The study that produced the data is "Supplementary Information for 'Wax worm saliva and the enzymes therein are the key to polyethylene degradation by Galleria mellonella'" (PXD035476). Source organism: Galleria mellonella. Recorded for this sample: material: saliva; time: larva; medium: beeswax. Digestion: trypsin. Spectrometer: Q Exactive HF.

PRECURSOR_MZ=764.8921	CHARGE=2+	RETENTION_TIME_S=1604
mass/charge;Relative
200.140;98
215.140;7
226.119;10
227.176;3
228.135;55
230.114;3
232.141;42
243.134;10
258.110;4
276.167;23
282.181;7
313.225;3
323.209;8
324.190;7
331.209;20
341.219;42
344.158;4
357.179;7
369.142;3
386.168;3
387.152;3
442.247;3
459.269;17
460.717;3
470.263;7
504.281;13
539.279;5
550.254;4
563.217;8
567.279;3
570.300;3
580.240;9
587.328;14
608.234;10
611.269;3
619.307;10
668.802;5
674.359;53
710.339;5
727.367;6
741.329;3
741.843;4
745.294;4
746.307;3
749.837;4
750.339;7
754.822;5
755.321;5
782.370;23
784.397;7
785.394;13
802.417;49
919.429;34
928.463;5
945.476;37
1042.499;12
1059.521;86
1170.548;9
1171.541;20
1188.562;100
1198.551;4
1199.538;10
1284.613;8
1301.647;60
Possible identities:
1. NLLENE(+14.02)QSQQVGR (prob. 0.90)
Elemental formula: C62H105N21O24
Monoisotopic mass: 1527.7641 Da
Explained intensity: 78%
Cleavages seen: 10 of 12
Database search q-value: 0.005
Protein: Apolipophorin isoform X1 (LOC113521068, A0A6J1X726)
Species: Galleria mellonella
Measured neutral mass: 1527.770 Da
Peak identities: a2 at 200.14, int LE-CO at 215.14, int LL at 227.18, b2 at 228.14, int NE(+14.02)-CO at 230.11, y2 at 232.14, int LE at 243.13, int NE(+14.02) at 258.11, a3 at 313.23, b3-H2O at 323.21, b3-NH3 at 324.19, y3 at 331.21, b3 at 341.22, int QSQ at 344.16, int LEN at 357.18, int ENE(+14.02)-H2O at 369.14, int NE(+14.02)Q at 386.17, int ENE(+14.02) at 387.15, y4 at 459.27, b4 at 470.26, b5-NH3 at 567.28, y5-NH3 at 570.30, y5 at 587.33, y6 at 674.36, b6-NH3 at 710.34, b6 at 727.37, y7-NH3 at 785.39, y7 at 802.42, y8 at 945.48, y9-NH3 at 1042.50, y9 at 1059.52, y10-H2O at 1170.55, y10-NH3 at 1171.54, y10 at 1188.56, y11-NH3 at 1284.61, y11 at 1301.65